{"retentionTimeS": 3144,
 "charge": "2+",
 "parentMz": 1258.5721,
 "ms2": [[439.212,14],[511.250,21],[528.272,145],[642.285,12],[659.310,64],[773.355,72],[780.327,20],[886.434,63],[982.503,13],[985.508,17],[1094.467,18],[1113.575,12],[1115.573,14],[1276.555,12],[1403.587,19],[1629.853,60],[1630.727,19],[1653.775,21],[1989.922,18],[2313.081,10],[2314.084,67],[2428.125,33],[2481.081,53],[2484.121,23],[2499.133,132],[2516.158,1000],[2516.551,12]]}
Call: AQHDEAQQNAFYQVLNMPNLNA
How sure: 0.90
Other possibilities: -
Modifications: none; Molecular formula: C108H162N32O36S; Share of listed intensity explained: 77%; Bonds covered: 8 of 21; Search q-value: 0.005; Source protein: Immunoglobulin G-binding protein A (spa, P38507); Position in protein: 37-58; Precursor neutral mass: 2515.130 Da
Identified fragments: y5-NH3 = 511.250, y5 = 528.272, y6-NH3 = 642.285, y6 = 659.310, y7 = 773.355, b7 = 780.327, y8 = 886.434, y9 = 985.508, y10 = 1113.575, b12 = 1403.587, b14 = 1630.727, b20 = 2313.081, y21-NH3 = 2428.125, prec = 2516.158

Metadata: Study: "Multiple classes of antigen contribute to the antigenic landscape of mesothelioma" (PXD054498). Organism(s): Homo sapiens. Experimental condition: material: pleural effusion cells; clinical group: epithelioid malignant pleural mesothelioma; extract: HLA class I peptides (W6/32 immunoprecipitation). Was there a digestion step? No, the peptides were measured without protease treatment. Instrument for these spectra: Bruker Daltonics timsTOF series.